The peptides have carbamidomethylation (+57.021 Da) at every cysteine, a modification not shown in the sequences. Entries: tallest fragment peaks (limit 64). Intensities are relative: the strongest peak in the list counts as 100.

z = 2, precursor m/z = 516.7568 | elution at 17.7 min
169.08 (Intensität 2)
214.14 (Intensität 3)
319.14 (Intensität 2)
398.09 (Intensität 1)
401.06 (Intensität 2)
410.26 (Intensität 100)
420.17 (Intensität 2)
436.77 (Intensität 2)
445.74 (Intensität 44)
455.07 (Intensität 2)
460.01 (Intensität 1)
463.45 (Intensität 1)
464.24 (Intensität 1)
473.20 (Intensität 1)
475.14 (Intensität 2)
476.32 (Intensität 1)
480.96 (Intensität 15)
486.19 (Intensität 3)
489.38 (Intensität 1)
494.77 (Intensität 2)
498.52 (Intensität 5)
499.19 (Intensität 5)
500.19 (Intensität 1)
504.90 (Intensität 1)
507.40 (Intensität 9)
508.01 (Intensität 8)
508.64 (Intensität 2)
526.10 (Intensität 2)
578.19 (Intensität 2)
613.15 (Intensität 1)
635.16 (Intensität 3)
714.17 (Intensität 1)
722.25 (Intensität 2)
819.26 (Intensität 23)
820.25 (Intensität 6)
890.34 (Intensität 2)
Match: AAAPSGASTGSR
ID confidence: confident
Runners-up: none
Modifications: none; Molecular formula: C40H69N15O17; Theoretical neutral mass: 1031.4996 Da; Precursor error: -0.5 ppm; Matched intensity: 77%; Bond coverage: 7 of 11; Protein's organism: Escherichia coli; Neutral mass: 1031.499 Da
Marked peaks:
- y3, 319.14
- y4, 420.17
- y7, 635.16
- y8, 722.25
- y9, 819.26
- y9(2+), 410.26
- y10(2+), 445.74
- y11(2+), 480.96
- b3, 214.14
- y9-H2O(2+), 401.06
- y9 isotope, 820.25

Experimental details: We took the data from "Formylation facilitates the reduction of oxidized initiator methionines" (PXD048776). Sample from Escherichia coli. Conditions of this sample: method: C18 nanoLC, Orbitrap Fusion Lumos, positive mode, DDA CID. Proteins were proteolysed with trypsin. The fragments were produced by CID. Low-resolution MS/MS; allow 0.5 m/z on fragment masses.